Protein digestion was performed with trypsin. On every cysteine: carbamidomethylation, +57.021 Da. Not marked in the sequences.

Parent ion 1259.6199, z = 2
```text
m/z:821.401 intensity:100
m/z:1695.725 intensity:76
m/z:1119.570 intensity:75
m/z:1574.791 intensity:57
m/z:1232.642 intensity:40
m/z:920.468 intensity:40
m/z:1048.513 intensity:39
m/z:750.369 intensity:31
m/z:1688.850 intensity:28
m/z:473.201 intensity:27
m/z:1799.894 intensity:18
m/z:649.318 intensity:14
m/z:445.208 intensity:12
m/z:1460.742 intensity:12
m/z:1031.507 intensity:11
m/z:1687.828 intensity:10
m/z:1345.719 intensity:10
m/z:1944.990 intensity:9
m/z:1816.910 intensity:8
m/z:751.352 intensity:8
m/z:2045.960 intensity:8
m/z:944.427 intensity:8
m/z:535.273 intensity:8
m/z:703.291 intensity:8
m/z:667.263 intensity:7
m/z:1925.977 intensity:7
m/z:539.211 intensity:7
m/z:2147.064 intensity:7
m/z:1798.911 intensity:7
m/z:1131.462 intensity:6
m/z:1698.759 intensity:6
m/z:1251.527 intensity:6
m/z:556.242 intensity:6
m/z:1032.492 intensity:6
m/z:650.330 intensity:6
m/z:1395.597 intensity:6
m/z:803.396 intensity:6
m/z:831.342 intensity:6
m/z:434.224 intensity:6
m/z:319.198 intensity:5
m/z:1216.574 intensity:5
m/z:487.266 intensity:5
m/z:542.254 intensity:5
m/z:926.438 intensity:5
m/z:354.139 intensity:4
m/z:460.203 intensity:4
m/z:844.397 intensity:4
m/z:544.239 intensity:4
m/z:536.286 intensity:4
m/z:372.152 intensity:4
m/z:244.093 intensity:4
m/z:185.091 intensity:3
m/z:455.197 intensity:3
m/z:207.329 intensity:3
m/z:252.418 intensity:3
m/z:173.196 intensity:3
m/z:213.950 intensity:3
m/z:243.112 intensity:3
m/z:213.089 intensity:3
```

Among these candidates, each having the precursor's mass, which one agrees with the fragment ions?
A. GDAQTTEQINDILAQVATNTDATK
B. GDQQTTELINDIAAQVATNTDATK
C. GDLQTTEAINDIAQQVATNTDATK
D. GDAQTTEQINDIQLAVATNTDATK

Option A, GDAQTTEQINDILAQVATNTDATK.

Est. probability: 0.99
Assigned peaks: y_3 = 319.198, y_4 = 434.224, y_5 = 535.273, y_6 = 649.318, y_7 = 750.369, y_8 = 821.401, y_9 = 920.468, y_10 = 1048.513, y_11 = 1119.570, y_12 = 1232.642, y_13 = 1345.719, y_14 = 1460.742, y_15 = 1574.791, y_18 = 1944.990, y_20 = 2147.064, b_3 = 244.093, b_4 = 372.152, b_5 = 473.201, b_7 = 703.291, b_8 = 831.342, b_9 = 944.427, y_8-H2O = 803.396, y_10-NH3 = 1031.507, y_17-NH3 = 1798.911, b_4-H2O = 354.139, b_5-H2O = 455.197, b_6-H2O = 556.242, b_9-H2O = 926.438, int(QTTE) = 460.203